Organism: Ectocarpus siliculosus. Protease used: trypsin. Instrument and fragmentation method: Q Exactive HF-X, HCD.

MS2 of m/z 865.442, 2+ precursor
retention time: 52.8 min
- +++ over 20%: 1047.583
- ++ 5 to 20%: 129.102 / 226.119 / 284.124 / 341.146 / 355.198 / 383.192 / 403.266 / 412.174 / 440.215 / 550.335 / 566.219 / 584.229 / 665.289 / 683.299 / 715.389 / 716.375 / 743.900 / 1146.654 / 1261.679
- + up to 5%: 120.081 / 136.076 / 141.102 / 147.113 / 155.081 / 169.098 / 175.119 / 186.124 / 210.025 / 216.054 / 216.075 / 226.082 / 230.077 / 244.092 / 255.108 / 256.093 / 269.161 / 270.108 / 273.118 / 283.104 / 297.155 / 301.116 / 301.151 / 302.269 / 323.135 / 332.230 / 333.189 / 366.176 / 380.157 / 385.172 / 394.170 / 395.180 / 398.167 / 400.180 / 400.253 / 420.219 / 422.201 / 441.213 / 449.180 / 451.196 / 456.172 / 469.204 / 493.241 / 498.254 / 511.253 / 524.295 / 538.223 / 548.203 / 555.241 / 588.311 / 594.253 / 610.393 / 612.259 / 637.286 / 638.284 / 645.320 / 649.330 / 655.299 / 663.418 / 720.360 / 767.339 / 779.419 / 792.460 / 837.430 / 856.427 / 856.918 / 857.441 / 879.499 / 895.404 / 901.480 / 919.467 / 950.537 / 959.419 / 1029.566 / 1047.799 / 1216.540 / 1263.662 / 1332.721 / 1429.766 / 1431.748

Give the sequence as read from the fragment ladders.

With m/z 865.442 and charge 2+, the precursor has a neutral mass of 1728.869 Da.

y series, read from the C-terminus, starting from water plus a proton (19.018):
y1 147.113: +128.095 = K
y3 332.230: +185.117 = a mass that would fit G + K
y4 403.266: +71.036 = A
y5 550.335: +147.069 = F
y6 663.418: +113.083 = L/I
y7 792.460: +129.042 = E
y8 879.499: +87.039 = S
y9 950.537: +71.038 = A
y10 1047.583: +97.046 = P
y11 1146.654: +99.071 = V
y12 1261.679: +115.025 = D
y13 1332.721: +71.042 = A
y14 1429.766: +97.045 = P
Last y ion to whole peptide (MH+): 300.11 = a mass that would fit H + Y, or N + W

The b ions, taken from the N-terminus, build up from a proton (1.007):
b? 244.092: +243.085 = a mass that would fit D + Q, or E + N, or G + W
b? 301.116: +57.024 = G
b? 398.167: +97.051 = P
b? 469.204: +71.037 = A
b? 584.229: +115.025 = D
b? 683.299: +99.070 = V

Putting the steps together: <243.085>GPADVPASELFA<185.117>K. This is not a full sequence. L stands for leucine or isoleucine, which have the same mass.

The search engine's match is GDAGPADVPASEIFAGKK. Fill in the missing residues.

243.085: GDA, 243.086 by calculation
185.117: GK, 185.116 by calculation
Calculated mass 1728.868 Da; observed 1728.869 Da.

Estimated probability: 99%
Peak identities:
1047.583	y10
284.124	internal PAD
1146.654	y11
341.146	internal DAGP
1261.679	y12
715.389	y14++
683.299	b8
566.219	b7-H2O
550.335	y5
665.289	b8-H2O
383.192	internal PADV
584.229	b7
355.198	internal VPAS
129.102	y1-H2O
403.266	y4
743.900	y15++
226.119	internal AGP
1429.766	y14
301.116	b4
1332.721	y13
332.230	y3
469.204	b6
663.418	y6
779.419	y16++
950.537	y9
186.124	internal GK
879.499	y8
1029.566	y10-H2O
498.254	internal PASEI
451.196	b6-H2O
169.098	internal PA
380.157	b5-H2O
398.167	b5
385.172	internal PASE
244.092	b3
141.102	internal PA-CO
155.081	internal GP
297.155	internal AGPA
147.113	y1
441.213	a6
856.427	p-H2O++
645.320	internal PASEIF
283.104	b4-H2O
120.081	Imm-F
524.295	y10++
792.460	y7
273.118	a4
226.082	b3-H2O